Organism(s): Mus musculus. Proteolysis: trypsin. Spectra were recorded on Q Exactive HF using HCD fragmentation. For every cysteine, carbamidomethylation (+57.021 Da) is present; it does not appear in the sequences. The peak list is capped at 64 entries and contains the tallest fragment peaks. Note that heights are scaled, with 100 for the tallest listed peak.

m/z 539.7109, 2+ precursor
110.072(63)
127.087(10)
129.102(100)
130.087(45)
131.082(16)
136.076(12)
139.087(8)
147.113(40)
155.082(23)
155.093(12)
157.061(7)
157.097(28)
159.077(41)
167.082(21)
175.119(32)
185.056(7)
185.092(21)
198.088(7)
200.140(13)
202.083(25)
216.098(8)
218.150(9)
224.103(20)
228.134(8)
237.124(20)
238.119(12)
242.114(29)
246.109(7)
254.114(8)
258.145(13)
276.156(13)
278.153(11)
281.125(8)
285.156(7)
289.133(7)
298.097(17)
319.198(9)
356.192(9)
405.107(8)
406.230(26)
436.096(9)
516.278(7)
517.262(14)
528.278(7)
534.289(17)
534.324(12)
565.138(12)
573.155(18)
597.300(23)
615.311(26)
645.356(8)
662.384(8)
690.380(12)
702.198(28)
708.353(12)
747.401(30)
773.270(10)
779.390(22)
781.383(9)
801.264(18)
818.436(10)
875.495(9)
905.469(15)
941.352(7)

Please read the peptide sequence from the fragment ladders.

Precursor at m/z 539.7109 and 2+, hence neutral mass 1077.407 Da.

y series read C-terminus first; origin at water plus a proton (19.018):
y1 147.113: +128.095 = K
y2 278.153: +131.040 = M
y ion 941.352: +663.199 = a gap of unknown composition
MH+ exceeds the last y ion by 137.06, corresponding to H

b series | from N-terminus | start H+ (1.007):
b2 298.097: +297.090 = a gap that may be C(+57.02) + H (this step gives no order)
b4 573.155: +275.058 = a gap that may be C(+57.02) + D (this step gives no order)
b5 702.198: +129.043 = E
b6 801.264: +99.066 = V
Delta (MH+ - H2O - last b): 259.14 = a gap that may be K + M (this step gives no order)

Between the cleavages of b 298.097 and y 941.352, by the precursor mass: 160.03 = C(+57.02)

Combined: HC[275.058]EVMK. These steps give only the mass of each gap.

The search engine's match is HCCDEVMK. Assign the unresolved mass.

275.058 Da is C[Carbamidomethyl]D, whose residues add up to 275.058.
Calculated mass 1077.404 Da; observed 1077.407 Da.

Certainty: 0.99
Peak assignments:
110.072 Imm-H
129.102 y1-H2O
130.087 y1-NH3
147.113 y1
278.153 y2
298.097 b2
405.107 int(CDE)
436.096 int(CCD)
565.138 int(CCDE)
573.155 b4
702.198 b5
773.270 a6
801.264 b6
941.352 y7